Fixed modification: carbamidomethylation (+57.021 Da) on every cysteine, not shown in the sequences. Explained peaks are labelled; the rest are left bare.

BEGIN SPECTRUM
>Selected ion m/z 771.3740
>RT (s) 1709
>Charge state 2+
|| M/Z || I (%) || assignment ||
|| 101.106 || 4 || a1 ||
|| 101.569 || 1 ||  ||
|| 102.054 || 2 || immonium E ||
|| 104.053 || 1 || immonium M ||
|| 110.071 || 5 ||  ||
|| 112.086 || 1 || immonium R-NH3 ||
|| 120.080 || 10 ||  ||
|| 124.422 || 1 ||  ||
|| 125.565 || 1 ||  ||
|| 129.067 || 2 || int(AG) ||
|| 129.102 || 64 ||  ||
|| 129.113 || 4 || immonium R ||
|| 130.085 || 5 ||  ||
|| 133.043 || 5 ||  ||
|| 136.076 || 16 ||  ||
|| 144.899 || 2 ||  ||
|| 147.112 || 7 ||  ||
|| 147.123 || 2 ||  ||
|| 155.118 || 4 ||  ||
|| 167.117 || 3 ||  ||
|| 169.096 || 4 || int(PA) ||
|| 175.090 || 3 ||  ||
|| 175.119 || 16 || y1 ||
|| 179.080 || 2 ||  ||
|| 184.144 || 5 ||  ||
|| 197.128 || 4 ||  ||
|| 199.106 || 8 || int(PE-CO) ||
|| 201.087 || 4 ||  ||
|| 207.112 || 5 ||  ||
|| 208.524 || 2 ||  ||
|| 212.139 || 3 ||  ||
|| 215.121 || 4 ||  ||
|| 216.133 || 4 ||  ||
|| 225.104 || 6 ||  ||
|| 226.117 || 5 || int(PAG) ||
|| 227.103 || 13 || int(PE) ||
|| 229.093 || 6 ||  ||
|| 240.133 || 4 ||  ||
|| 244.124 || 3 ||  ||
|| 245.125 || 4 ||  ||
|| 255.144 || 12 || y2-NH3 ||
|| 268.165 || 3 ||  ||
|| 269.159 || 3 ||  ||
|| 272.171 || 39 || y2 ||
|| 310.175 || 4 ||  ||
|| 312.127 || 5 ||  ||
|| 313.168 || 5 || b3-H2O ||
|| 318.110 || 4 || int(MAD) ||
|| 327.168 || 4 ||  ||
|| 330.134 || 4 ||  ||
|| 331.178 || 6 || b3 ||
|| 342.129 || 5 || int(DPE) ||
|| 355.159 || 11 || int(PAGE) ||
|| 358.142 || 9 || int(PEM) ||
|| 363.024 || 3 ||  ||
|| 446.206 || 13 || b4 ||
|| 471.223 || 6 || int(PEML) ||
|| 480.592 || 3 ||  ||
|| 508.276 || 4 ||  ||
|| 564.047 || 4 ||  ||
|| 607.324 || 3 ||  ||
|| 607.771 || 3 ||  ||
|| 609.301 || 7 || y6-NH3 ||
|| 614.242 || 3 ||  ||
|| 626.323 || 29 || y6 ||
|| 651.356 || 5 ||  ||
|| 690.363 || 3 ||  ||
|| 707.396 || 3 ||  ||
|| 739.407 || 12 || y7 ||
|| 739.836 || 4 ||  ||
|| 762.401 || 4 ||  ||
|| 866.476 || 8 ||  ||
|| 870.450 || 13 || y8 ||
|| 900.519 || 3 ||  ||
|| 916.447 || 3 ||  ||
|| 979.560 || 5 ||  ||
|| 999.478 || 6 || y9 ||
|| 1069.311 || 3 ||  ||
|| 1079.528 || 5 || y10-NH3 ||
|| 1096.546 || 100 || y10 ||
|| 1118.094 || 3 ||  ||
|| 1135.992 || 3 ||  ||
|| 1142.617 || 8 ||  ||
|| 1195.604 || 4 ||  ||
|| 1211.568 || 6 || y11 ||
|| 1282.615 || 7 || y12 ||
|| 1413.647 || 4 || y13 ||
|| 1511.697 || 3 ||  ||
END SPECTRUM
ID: KMADPEMLPAGEPR (very strong)
Precursor mass error: -2.8 ppm
Intensity explained: 55%
Cleavages seen: 10 of 13
Precursor neutral mass: 1540.733 Da

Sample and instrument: The sample: run type: standard. Fragmentation technique: HCD. Source: synthetic peptides.